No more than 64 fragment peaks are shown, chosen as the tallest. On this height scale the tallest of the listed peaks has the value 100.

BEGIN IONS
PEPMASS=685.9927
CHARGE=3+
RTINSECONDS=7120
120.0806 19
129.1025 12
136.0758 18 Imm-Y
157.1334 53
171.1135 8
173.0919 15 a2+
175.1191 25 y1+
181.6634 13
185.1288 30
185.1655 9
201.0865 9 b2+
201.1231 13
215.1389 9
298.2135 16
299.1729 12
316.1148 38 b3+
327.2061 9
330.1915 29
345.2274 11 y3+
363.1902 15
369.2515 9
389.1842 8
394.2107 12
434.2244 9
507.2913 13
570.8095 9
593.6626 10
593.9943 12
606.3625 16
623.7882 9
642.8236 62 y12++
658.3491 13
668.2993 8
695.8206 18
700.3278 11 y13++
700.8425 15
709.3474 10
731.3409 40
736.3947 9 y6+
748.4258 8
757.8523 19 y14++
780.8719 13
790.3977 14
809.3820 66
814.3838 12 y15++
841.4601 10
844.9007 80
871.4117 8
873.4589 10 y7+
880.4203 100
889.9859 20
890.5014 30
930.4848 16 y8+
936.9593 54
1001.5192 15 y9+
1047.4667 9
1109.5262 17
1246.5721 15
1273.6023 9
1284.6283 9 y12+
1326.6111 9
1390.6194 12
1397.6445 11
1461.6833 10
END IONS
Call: AEDLLDDPDAAGHYLDAVR, near certain
Modifications: none | Theoretical neutral mass: 2054.9545 Da | Explained intensity: 23% | Cleavages seen: 12 of 18 | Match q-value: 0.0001 | Source protein: Uncharacterized protein (Rv1748, P72005) | Species: Mycobacterium tuberculosis | Observed mass: 2054.956 Da

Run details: The sample under study is from Mycobacterium tuberculosis H37Rv. Digested with trypsin. Note that the instrument was Orbitrap Eclipse.